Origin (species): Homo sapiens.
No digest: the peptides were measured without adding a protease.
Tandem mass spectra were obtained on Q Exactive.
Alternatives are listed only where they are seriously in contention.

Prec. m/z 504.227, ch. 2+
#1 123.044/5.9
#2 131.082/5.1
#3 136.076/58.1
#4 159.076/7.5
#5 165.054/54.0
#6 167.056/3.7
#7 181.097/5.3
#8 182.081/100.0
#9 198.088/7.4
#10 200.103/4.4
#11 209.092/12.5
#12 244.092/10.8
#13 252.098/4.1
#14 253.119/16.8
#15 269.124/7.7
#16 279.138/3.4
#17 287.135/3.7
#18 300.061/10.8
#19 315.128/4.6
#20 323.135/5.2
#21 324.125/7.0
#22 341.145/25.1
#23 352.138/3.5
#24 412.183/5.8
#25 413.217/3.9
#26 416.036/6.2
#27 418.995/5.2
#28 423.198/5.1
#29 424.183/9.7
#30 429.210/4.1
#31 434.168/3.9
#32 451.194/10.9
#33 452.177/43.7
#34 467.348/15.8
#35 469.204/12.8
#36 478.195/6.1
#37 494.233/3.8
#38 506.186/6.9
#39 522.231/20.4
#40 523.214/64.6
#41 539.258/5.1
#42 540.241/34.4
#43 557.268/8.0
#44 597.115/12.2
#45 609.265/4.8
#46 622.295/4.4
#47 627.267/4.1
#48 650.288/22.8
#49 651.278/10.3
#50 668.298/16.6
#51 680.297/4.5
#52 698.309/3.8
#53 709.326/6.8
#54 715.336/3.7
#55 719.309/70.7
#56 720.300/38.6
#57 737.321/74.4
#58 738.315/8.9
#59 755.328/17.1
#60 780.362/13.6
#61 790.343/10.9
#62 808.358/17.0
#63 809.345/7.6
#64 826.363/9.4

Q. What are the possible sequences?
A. QPDQAQSAY [confident]

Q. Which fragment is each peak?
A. internal SA-CO 131.082, Imm-Y 136.076, internal SA 159.076, y1 182.081, internal QA 200.103, b2-NH3 209.092, internal DQ 244.092, y2 253.119, internal AQS-H2O 269.124, internal AQS 287.135, internal DQA 315.128, b3-H2O 323.135, b3 341.145, internal PDQA 412.183, b4-H2O 451.194, b4-NH3 452.177, b4 469.204, b5-H2O 522.231, b5-NH3 523.214, b5 540.241, b6-H2O 650.288, b6-NH3 651.278, b6 668.298, b7-H2O 737.321, b7 755.328, b8-H2O 808.358, b8-NH3 809.345, b8 826.363

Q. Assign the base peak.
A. mz=182.081; ion=y1; description=the last residue (Y), charge 1+

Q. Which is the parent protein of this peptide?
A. Superkiller complex protein 3 (SKIC3, Q6PGP7), residues 55 to 63.

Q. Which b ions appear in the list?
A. b3, b4, b5, b6, b7 and b8.

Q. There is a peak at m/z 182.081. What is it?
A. At m/z 182.081 the ion is y1, which denotes the last residue (Y), charge 1+.